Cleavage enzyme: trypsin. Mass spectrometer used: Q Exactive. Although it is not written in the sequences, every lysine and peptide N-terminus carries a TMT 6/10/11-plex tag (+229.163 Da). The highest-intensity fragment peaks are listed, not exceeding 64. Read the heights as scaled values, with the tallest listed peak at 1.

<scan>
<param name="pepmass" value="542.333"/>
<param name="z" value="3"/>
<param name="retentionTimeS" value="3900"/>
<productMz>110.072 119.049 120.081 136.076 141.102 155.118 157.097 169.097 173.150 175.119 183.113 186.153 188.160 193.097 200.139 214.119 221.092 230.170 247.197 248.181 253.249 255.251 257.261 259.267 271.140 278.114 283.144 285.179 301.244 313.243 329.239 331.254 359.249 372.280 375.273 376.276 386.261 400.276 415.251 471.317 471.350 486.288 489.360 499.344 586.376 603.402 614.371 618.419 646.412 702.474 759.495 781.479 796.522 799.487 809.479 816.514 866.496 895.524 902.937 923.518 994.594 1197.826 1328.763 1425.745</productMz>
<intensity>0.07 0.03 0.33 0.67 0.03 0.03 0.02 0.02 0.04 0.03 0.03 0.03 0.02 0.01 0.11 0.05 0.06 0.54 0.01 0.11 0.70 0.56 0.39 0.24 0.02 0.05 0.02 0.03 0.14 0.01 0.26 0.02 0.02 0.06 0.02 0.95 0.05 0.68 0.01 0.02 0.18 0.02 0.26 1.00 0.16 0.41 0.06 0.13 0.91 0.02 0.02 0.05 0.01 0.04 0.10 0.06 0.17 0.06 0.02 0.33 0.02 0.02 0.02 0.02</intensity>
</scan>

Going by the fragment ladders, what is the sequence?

Precursor: m/z 542.333; charge: 3+; neutral mass: 1623.977 Da.

Here is the y series, read from the C-terminus and starting from water plus a proton (19.018):
y1 376.276: +357.258 = K(+229.16)
y2 489.360: +113.084 = L/I
y3 603.402: +114.042 = N
y4 702.474: +99.072 = V
y5 759.495: +57.021 = G
y6 816.514: +57.019 = G
Taking the last y ion from MH+ leaves 808.47 = residues not identified by this step

From the N-terminus, the b series, with one proton (1.007) as its origin:
b1 329.239: +328.232 = V with the terminal +229.16
b2 400.276: +71.037 = A
b3 499.344: +99.068 = V
b4 646.412: +147.068 = F
b5 809.479: +163.067 = Y
b6 866.496: +57.017 = G
b7 923.518: +57.022 = G

The matched peptide is VAVFYGGVNIK, calculated mass 1623.975 Da. These steps cannot tell L from I.

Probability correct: 0.99
Ions assigned: imm. F = 120.081, imm. Y = 136.076, int GV = 157.097, int YG-CO = 193.097, int VN = 214.119, int YG = 221.092, cleaved tag = 230.170, int GVN = 271.140, int YGG = 278.114, a1 = 301.244, b1 = 329.239, y1-NH3 = 359.249, a2 = 372.280, y1 = 376.276, b2 = 400.276, a3 = 471.350, y2 = 489.360, b3 = 499.344, y3-NH3 = 586.376, y3 = 603.402, a4 = 618.419, b4 = 646.412, y4 = 702.474, y5 = 759.495, a5 = 781.479, y6-NH3 = 799.487, b5 = 809.479, y6 = 816.514, b6 = 866.496, a7 = 895.524, b7 = 923.518